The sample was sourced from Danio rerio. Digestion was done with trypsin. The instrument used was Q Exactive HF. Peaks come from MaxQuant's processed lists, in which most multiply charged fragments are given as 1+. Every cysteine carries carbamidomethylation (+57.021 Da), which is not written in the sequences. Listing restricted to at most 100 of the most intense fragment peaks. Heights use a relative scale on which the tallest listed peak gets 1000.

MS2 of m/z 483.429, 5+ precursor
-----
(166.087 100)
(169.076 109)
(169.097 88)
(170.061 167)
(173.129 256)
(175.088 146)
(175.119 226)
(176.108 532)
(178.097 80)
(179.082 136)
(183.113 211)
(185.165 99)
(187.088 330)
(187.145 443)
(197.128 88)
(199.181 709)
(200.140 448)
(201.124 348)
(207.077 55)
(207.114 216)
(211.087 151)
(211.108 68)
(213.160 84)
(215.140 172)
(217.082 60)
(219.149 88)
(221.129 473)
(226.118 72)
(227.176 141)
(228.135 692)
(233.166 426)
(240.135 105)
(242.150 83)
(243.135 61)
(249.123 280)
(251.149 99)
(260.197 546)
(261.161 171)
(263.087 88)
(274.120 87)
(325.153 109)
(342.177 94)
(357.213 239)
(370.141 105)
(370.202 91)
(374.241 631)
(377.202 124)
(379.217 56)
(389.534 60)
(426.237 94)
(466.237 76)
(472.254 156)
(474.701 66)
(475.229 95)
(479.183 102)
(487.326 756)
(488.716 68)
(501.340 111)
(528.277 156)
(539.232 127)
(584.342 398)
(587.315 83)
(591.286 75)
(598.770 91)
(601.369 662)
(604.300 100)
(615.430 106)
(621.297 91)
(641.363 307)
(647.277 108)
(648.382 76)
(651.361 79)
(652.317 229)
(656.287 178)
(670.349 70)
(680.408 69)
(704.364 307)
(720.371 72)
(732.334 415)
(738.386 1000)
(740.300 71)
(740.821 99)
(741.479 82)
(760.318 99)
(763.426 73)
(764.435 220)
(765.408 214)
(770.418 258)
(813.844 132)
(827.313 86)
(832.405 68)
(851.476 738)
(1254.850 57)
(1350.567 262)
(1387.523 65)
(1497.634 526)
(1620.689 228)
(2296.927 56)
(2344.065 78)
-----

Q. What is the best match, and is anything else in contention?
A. FTDDDKHDHLSWEWNLNIK
Estimated probability: 99%

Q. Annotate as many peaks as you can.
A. 260.197 [y2]; 374.241 [y3]; 487.326 [y4]; 601.369 [y5]; 720.371 [y11²⁺]; 249.123 [b2]; 479.183 [b4]; 656.287 [b11²⁺]; 1497.634 [b12]; 813.844 [b13²⁺]; 357.213 [y3-NH3]; 584.342 [y5-NH3]; 770.418 [y6-NH3]; 647.277 [b11-H2O²⁺]; 740.821 [b12-NH3²⁺]; 221.129 [a2]; 342.177 [internal NLN]

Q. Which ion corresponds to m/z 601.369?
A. What appears at m/z 601.369 is y5, namely the last 5 residues (NLNIK), charge 1+.

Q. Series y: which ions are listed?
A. y2, y3, y4, y5 and y11.